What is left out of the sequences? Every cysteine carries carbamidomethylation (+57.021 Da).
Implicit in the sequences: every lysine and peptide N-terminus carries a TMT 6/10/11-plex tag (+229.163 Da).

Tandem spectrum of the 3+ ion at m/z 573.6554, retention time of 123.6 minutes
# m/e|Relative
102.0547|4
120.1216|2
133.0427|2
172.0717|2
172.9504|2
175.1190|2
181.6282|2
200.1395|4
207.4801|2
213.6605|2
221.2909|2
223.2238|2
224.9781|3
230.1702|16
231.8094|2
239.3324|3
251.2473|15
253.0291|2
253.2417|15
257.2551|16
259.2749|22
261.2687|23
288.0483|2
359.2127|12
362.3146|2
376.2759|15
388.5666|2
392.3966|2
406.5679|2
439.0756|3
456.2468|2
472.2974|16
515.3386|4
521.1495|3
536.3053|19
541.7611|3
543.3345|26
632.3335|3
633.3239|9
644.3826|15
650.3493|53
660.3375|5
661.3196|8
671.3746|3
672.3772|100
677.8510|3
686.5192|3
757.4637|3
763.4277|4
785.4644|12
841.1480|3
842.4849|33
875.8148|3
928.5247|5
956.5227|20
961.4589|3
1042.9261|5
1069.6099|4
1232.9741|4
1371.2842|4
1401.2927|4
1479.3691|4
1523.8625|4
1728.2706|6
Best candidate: ELAEIGNINCK
P(correct): 99%
Elemental formula: C68[13C]8H129N17[15N]2O23S
Precursor error: +0.3 ppm
Intensity explained: 64%
Bonds covered: 10 of 10
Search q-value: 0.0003
Source protein: Formimidoyltransferase-cyclodeaminase (MGAL_10B006279, A0A8B6BG81)
Organism: Mytilus galloprovincialis
Measured neutral mass: 1717.944 Da
Residues the ladder does not order: none
Peak annotations: 102.0547 -> E immonium, 133.0427 -> C(cam) immonium, 172.0717 -> int GN, 230.1702 -> intact tag, 359.2127 -> b_1, 376.2759 -> y_1, 472.2974 -> b_2, 515.3386 -> a_3, 536.3053 -> y_2, 543.3345 -> b_3, 633.3239 -> y_3-NH3, 644.3826 -> a_4, 650.3493 -> y_3, 672.3772 -> b_4, 757.4637 -> a_5, 763.4277 -> y_4, 785.4644 -> b_5, 842.4849 -> b_6, 928.5247 -> a_7, 956.5227 -> b_7, 1069.6099 -> b_8

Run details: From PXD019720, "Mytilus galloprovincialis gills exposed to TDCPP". organism=Mytilus galloprovincialis. Recorded for this sample: run type: fraction series; material: gills; mixed conditions: control, solvent control (acetone) and TDCPP 10 µg/L at 7 and 28 days; extract: high pH reversed-phase peptide fraction; fraction: fraction 4. Digestion of the proteins employed trypsin. Acquisition was done on LTQ Orbitrap Elite.